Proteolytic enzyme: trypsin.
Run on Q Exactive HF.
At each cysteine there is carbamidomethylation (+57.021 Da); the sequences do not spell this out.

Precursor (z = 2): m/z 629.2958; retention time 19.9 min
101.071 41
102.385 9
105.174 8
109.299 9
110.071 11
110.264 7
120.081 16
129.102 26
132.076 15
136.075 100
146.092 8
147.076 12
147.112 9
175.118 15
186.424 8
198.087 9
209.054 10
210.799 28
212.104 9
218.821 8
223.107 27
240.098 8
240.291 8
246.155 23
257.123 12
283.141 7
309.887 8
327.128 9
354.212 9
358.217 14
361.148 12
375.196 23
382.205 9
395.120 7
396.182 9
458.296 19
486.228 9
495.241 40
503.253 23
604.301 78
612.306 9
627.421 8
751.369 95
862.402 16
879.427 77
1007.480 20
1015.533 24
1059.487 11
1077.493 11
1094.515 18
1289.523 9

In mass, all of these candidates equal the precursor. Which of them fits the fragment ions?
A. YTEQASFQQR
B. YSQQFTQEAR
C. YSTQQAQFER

Choice B, YSQQFTQEAR. Matched b and y ions by option: 2 for A, 9 for B and 3 for C.

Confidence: almost certain
Fragment ions: Imm-Q 101.071; Imm-F 120.081; Imm-Y 136.075; y1 175.118; a2 223.107; y2 246.155; internal QQ 257.123; b3-H2O 361.148; y3 375.196; y4-NH3 486.228; y8-H2O²⁺ 495.241; y4 503.253; y5 604.301; y6 751.369; y7-NH3 862.402; y7 879.427; y8 1007.480; y9-NH3 1077.493; y9 1094.515